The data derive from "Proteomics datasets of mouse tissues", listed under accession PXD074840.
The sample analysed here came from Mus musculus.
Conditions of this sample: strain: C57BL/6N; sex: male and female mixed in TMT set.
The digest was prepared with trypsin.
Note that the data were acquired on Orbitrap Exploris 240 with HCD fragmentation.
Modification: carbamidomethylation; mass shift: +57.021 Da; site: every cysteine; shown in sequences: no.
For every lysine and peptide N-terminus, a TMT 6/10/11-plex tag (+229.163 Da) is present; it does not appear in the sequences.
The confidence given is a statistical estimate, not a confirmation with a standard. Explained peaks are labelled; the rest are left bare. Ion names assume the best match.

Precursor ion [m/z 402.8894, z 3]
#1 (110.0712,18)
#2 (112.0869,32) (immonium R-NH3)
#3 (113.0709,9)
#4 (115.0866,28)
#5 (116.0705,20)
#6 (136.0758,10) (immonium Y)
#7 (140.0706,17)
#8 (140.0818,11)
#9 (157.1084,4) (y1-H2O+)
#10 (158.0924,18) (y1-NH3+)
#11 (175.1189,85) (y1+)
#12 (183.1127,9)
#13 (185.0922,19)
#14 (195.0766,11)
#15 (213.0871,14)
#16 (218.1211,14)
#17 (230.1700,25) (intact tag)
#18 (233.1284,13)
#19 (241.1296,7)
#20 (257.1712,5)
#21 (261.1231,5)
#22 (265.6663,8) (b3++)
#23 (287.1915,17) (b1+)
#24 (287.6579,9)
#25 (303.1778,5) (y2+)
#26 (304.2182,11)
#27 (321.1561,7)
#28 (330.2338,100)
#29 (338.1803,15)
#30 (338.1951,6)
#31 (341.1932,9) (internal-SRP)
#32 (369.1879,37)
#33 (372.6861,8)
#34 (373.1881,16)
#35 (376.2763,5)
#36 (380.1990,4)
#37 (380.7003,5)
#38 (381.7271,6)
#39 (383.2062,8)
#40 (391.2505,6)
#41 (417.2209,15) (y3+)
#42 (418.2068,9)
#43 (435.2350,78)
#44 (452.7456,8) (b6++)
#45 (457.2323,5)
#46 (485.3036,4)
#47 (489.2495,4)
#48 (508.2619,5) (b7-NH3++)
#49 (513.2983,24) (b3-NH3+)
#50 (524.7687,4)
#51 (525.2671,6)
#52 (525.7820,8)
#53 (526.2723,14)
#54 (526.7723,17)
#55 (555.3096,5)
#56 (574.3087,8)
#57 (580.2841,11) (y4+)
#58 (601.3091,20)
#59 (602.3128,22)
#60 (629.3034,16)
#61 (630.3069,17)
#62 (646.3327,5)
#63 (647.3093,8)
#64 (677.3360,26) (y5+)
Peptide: GSRPYNQR (confidence 0.99)
Modified residues: only the fixed ones | Chemical formula: C48[13C]4H84N17[15N]O15 | Calculated monoisotopic mass: 1205.6468 Da | Explained intensity: 30% | Organism: Mus musculus | Residues the ladder does not order: S2-R3